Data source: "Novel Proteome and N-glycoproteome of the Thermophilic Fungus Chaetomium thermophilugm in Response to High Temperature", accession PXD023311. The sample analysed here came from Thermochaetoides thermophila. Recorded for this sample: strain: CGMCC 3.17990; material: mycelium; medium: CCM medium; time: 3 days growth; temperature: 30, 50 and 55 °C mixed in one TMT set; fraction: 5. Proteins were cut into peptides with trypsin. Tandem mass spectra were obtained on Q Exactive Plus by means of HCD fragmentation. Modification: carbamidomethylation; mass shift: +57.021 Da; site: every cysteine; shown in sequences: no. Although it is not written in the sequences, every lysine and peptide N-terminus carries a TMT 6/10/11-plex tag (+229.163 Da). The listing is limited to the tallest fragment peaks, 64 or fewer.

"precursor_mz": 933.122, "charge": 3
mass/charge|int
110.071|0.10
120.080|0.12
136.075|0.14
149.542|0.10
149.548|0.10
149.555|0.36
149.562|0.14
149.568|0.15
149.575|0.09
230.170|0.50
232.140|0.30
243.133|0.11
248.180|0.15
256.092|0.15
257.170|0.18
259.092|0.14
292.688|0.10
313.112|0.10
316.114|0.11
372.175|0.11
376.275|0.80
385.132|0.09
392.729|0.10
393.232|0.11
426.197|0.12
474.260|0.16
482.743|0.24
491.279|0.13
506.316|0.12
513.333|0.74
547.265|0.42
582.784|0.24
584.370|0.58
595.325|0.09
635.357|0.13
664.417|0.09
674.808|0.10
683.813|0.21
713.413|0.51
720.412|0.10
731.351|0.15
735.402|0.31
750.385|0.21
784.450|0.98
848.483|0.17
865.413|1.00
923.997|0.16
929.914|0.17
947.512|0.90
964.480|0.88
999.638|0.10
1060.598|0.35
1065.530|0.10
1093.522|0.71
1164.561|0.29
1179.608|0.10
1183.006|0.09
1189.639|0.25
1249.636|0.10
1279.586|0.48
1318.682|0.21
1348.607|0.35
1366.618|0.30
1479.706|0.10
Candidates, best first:
1. YIEDDVEADSLEELYAEAHK	probable
Molecular formula: C118[13C]8H191N25[15N]2O44 | Intensity explained: 71% | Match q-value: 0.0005 | Protein match: Large ribosomal subunit protein uL18 (HT_0063640, G0SEG2) | Organism: Chaetomium thermophilum | Order not fixed by the main ion series: none
Ions assigned: 376.275 y1, 513.333 y2, 257.170 y2(2+), 584.370 y3, 292.688 y3(2+), 713.413 y4, 784.450 y5, 392.729 y5(2+), 947.512 y6, 474.260 y6(2+), 1060.598 y7, 1189.639 y8, 595.325 y8(2+), 1318.682 y9, 393.232 b1, 506.316 b2, 635.357 b3, 750.385 b4, 865.413 b5, 964.480 b6, 1093.522 b7, 1164.561 b8, 1279.586 b9, 1366.618 b10, 1479.706 b11, 1348.607 b10-18, 1065.530 a7, 243.133 int IE, 259.092 int EE, 316.114 int EAD, 372.175 int LEE, 110.071 immonium H, 136.075 immonium Y, 230.170 intact tag